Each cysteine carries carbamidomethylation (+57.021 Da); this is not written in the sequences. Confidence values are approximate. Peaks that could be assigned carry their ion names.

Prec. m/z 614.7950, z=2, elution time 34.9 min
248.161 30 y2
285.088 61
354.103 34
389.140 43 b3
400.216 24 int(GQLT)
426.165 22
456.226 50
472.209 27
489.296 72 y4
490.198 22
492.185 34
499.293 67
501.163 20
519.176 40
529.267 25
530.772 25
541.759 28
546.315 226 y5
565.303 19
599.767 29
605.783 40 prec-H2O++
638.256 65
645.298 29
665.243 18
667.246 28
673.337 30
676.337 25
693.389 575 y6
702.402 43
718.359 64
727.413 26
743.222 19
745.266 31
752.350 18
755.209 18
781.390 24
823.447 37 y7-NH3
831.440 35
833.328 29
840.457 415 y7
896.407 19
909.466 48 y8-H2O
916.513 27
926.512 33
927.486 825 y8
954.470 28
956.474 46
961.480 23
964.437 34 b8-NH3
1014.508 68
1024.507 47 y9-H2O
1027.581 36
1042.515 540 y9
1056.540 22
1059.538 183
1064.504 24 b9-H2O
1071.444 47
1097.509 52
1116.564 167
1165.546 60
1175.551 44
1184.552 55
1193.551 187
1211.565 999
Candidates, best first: {"WDSFFGQLTK": 0.99}
PTMs: none
Formula: C59H81N13O16
Precursor mass error: -13.8 ppm
Share of listed intensity explained: 49%
Source protein: Zinc finger ZPR1-type domain-containing protein (PDIGIT_LOCUS540, A0A9W4U1Z1)
Residues: 406-415
Protein's organism: Periconia digitata
Neutral mass: 1227.575 Da

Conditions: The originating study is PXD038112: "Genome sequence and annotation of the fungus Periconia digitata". Material from Periconia digitata was analysed. Sample details: strain: Y3 (CNCM I-4278); material: mycelium. Cleaved with trypsin. The instrument was timsTOF Pro.